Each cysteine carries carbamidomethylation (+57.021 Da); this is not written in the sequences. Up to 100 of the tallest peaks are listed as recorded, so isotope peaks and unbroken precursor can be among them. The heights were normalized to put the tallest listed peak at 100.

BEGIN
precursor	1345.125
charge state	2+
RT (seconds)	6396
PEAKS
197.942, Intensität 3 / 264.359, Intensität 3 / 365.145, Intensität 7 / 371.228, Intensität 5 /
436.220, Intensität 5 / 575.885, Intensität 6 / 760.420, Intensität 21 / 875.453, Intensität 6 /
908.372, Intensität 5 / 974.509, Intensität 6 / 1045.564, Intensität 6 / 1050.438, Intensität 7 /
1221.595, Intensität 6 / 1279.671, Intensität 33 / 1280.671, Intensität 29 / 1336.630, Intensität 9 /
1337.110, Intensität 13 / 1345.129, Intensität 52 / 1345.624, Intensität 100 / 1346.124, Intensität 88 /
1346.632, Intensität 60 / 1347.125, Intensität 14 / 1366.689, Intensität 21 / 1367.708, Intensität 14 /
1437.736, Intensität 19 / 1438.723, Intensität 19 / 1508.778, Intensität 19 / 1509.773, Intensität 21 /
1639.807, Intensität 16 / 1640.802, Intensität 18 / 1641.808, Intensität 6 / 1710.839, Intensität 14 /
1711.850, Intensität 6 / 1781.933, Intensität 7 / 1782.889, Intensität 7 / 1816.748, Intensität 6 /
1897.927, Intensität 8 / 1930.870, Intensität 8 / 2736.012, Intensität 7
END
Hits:
1. YSNVEEADAAMAASPHAVDGNTVELK	90%
Modifications: none
Molecular formula: C113H177N31O43S
Calculated monoisotopic mass: 2688.2337 Da
Backbone bonds with an ion: 12 of 25
From protein: Heterogeneous nuclear ribonucleoprotein A0 (HNRNPA0, Q13151)
Protein's organism: Homo sapiens
Precursor neutral mass: 2688.235 Da
Marked peaks: y7 = 760.420, y8 = 875.453, y9 = 974.509, y10 = 1045.564, y12 = 1279.671, y13 = 1366.689, y14 = 1437.736, y15 = 1508.778, y16 = 1639.807, y17 = 1710.839, b3 = 365.145, b8 = 908.372, b10 = 1050.438, y3-H2O = 371.228, precursor-NH3++ = 1336.630, precursor++ = 1345.129, y12 M+1 = 1280.671, precursor++ M+1 = 1345.624, precursor++ M+2 = 1346.124, precursor++ M+3 = 1346.632, y15 M+1 = 1509.773, y16 M+1 = 1640.802, y16 M+2 = 1641.808, y17 M+1 = 1711.850

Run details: The sample analysed here came from Homo sapiens. Sample conditions: material: peripheral blood mononuclear cell nuclear extract; treatment: none (nuclear proteome); extract: nuclear extract, FASP digest; method: label-free, SAX fractionation; fraction: SAX pH 4. Fragmented by HCD.